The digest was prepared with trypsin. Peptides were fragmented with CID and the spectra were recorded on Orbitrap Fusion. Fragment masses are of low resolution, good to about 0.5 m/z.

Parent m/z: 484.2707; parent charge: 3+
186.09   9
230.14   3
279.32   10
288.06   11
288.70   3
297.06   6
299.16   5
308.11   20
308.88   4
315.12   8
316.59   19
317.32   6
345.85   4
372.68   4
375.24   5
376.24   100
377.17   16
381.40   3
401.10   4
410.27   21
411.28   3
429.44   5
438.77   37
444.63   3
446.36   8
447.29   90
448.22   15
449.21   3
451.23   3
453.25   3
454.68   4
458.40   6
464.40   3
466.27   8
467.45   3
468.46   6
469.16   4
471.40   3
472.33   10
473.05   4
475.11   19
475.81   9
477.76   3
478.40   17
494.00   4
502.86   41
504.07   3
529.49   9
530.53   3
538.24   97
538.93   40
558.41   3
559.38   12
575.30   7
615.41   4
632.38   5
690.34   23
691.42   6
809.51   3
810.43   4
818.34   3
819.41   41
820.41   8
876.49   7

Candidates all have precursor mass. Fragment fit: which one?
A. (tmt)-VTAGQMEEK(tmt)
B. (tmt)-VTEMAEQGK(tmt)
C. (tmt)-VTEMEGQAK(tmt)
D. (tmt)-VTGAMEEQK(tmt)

C

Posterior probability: 0.99
Peak identities:
316.59 → y4^2+
376.24 → y1
377.17 → y1 isotope
381.40 → y5^2+
410.27 → b5^2+
438.77 → b6^2+
447.29 → y2
448.22 → y2 isotope
478.40 → precursor-H2O^3+
502.86 → b7^2+
529.49 → b8-H2O^2+
538.24 → b8^2+
559.38 → b3
575.30 → y3
632.38 → y4
690.34 → b4
691.42 → b4 isotope
819.41 → b5
820.41 → b5 isotope
876.49 → b6